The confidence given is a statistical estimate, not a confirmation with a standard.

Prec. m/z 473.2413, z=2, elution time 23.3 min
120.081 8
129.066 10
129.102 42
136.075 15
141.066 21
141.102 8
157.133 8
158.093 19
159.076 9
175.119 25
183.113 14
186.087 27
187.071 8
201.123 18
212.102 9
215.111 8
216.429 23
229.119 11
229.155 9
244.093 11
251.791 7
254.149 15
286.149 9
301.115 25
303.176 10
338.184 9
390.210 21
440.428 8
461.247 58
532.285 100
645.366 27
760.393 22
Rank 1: GGADLAASAGR (prob. 99%)
Molecular formula: C37H64N14O15 | Mass error: +0.5 ppm | Bonds covered: 7 of 10 | Protein: UBX domain-containing protein 1 (ALT_6272, A0AAN4PRH5) | Residues: 64-74 | Stretches of unproven order: G1-A3, A9-G10
Assignments: 129.07 internal GA; 141.07 internal AS-18; 158.09 a3; 159.08 internal AS; 175.12 y1; 186.09 b3; 187.07 internal AD; 201.12 internal DL-28; 215.11 y2-17; 229.12 internal DL; 244.09 internal GAD; 286.15 y3-17; 301.12 b4; 303.18 y3; 390.21 y4; 461.25 y5; 532.29 y6; 645.37 y7; 760.39 y8

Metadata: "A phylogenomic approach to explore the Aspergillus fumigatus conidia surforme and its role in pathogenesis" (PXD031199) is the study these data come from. Recorded for this sample: material: conidial surface peptides (trypsin shaving); medium: potato dextrose agar. Enzymatic digestion was performed using trypsin. The mass spectrometer used for acquisition was Q Exactive HF.